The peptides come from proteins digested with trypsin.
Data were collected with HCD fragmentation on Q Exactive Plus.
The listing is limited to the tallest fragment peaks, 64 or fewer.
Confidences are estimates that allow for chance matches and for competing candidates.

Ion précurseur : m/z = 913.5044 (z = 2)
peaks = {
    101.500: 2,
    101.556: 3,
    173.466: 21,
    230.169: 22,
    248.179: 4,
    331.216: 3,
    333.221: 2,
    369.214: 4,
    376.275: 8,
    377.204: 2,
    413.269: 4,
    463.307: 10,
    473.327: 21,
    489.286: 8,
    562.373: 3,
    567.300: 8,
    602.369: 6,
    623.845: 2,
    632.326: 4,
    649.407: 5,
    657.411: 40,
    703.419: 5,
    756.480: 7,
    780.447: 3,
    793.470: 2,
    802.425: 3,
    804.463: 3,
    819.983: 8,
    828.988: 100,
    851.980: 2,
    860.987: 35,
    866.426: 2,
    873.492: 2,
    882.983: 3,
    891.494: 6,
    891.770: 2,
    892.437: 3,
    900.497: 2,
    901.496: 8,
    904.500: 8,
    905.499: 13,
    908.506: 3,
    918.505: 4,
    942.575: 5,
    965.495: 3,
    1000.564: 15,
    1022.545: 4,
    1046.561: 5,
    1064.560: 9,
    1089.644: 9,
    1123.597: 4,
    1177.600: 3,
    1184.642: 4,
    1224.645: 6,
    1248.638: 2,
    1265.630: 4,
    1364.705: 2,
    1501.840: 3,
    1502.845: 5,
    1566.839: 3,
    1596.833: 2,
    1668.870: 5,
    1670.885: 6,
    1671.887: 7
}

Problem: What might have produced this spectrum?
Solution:
  [TMT6plex]-TGTLTTNQMSVSK[TMT6plex] (very high, 99%)

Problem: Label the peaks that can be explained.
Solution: 376.275 y1 +K[TMT6plex], 463.307 y2 +S, 562.373 y3 +V, 649.407 y4 +S, 780.447 y5 +M, 908.506 y6 +Q, 1022.545 y7 +N, 1123.597 y8 +T, 1224.645 y9 +T, 331.216 b1 +[TMT6plex]-T, 489.286 b3 +GT, 602.369 b4 +L, 703.419 b5 +T, 804.463 b6 +T, 918.505 b7 +N, 1046.561 b8 +Q, 1177.600 b9 +M, 900.497 b7-18, 904.500 parent-18(2+), 230.169 cleaved tag

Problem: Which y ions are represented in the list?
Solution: y1, y2, y3, y4, y5, y6, y7, y8 and y9.

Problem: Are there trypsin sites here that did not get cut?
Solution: There are none.